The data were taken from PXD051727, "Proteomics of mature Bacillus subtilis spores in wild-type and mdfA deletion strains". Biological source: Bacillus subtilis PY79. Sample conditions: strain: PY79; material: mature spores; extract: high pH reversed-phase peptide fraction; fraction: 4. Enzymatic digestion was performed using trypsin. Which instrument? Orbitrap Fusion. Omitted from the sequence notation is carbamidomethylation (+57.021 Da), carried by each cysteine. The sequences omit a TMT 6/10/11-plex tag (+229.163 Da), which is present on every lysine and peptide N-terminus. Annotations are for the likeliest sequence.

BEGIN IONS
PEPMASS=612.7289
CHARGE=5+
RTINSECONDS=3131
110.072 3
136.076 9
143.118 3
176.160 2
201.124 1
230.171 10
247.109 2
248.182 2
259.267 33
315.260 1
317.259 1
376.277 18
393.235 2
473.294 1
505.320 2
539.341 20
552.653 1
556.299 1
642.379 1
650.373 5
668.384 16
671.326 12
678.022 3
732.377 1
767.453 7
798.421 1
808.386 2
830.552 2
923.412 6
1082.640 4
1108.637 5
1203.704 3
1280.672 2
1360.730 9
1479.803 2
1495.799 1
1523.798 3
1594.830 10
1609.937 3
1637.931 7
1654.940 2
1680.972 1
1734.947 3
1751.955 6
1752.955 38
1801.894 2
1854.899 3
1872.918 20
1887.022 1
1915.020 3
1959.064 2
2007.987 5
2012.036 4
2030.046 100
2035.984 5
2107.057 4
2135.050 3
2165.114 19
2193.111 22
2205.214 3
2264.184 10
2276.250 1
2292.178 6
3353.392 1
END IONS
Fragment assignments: y1 at 376.277, y2 at 539.341, y3 at 668.384, y4 at 767.453, b1 at 393.235, b2 at 556.299, b3 at 671.326, b4 at 808.386, b5 at 923.412, b6 at 1280.672, b7 at 1637.931, b8 at 1752.955, y3-18 at 650.373, b8-18 at 1734.947, a7 at 1609.937, internal-DKK at 830.552, imm. H at 110.072, imm. Y at 136.076, whole tag at 230.171
Match: YYDHDKKDYDYVVEYK [0.99]
Modifications: only the fixed ones | Formula: C132[13C]16H215N25[15N]4O40 | Bond coverage: 12 of 15 | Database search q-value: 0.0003 | Observed mass: 3058.608 Da